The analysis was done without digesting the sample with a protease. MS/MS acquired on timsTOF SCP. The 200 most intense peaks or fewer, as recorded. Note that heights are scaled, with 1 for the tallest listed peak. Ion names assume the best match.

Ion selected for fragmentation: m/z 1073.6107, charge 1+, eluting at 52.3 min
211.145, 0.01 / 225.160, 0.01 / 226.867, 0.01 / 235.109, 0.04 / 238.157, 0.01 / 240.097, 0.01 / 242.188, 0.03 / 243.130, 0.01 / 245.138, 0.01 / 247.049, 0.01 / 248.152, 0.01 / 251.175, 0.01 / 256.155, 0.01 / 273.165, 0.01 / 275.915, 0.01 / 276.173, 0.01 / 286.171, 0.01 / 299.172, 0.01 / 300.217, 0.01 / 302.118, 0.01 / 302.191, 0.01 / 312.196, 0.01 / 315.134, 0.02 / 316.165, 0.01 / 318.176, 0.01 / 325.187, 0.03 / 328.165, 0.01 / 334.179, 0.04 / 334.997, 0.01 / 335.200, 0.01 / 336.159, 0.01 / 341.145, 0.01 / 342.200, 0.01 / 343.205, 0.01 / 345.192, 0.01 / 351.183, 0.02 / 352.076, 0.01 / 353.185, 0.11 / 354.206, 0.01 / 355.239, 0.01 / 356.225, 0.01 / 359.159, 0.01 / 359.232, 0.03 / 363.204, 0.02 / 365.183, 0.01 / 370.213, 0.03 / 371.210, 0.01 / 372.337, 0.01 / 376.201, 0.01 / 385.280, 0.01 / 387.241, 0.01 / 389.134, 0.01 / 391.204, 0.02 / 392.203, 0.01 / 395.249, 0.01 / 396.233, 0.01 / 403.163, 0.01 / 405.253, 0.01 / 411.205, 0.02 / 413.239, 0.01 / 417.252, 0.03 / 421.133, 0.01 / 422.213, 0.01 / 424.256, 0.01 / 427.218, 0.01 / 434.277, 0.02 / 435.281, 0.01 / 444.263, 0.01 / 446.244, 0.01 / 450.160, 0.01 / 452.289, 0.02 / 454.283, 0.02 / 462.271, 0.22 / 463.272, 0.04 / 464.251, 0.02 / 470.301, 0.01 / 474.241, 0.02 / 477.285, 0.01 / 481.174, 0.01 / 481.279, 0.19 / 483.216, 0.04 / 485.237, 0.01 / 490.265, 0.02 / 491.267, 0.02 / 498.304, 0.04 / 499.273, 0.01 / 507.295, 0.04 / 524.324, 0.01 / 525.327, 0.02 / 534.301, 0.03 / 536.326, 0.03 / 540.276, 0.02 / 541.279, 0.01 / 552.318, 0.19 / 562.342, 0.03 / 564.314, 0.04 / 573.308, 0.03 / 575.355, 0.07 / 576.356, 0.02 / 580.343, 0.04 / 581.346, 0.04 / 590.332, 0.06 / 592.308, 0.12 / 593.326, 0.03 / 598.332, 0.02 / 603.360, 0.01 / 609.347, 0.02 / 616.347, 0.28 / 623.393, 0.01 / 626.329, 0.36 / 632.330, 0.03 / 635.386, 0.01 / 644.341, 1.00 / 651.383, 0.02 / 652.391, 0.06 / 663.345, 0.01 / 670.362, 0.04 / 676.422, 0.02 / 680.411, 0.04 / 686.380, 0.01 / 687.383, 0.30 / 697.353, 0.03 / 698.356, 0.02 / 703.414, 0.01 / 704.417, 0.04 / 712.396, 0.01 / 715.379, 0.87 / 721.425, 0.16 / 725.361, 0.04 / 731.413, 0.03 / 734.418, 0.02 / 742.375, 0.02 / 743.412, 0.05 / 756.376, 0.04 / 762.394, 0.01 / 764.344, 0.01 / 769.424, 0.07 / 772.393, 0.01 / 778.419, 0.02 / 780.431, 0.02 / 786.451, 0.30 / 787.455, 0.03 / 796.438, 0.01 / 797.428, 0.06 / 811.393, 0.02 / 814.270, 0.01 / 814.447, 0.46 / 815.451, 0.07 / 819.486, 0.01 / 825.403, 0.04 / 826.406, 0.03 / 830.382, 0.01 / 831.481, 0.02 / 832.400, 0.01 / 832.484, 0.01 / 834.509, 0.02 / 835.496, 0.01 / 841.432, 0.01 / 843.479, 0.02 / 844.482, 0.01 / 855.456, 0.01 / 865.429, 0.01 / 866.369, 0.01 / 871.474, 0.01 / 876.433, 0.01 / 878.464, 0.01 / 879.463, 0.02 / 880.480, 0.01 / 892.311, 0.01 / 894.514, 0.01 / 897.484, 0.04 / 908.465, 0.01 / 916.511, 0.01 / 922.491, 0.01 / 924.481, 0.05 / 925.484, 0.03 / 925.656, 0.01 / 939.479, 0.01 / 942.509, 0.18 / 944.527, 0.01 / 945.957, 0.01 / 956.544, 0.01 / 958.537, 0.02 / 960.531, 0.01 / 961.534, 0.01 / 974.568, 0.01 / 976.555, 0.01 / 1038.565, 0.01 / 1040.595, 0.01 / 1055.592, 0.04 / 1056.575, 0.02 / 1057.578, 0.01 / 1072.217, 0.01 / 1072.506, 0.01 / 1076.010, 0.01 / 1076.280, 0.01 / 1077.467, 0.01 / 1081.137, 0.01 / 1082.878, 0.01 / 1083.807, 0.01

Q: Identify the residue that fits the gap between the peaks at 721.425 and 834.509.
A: The gap comes to 113.084. The residue that fits is leucine or isoleucine (L/I), residue mass 113.084.

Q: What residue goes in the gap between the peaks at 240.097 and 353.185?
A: Observed difference: 113.088. Matching residue: leucine or isoleucine (L/I). Residue mass: 113.084.

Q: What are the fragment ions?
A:
235.109,internal-YA
240.097,b2
242.188,internal-LK
299.172,internal-AVQ
325.187,a3
334.179,internal-YAV
353.185,b3
359.232,y3
363.204,internal-KYA
405.253,internal-LKY
413.239,y4-NH3
462.271,internal-KYAV
463.272,internal-KYAV iso1
464.251,b4-NH3
481.279,b4
593.326,y5
616.347,a5
626.329,b5-H2O
644.341,b5
687.383,a6
715.379,b6
721.425,y6
786.451,a7
787.455,a7 iso1
796.438,b7-H2O
797.428,b7-NH3
814.447,b7
815.451,b7 iso1
834.509,y7
924.481,b8-H2O
925.484,b8-H2O iso1
942.509,b8
1055.592,precursor-H2O
1056.575,precursor-NH3
1057.578,precursor-NH3 iso1

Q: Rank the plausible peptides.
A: (-17.03)-QQLKYAVQI, probability 99%

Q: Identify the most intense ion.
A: The signal at m/z 644.341 corresponds to b5, namely the first 5 residues (QQLKY), charge 1+.

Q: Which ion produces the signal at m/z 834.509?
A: That peak, m/z 834.509, is y7: the last 7 residues (LKYAVQI), charge 1+.

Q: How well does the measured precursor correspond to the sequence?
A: Theoretical m/z 1073.5990; mass error +10.9 ppm.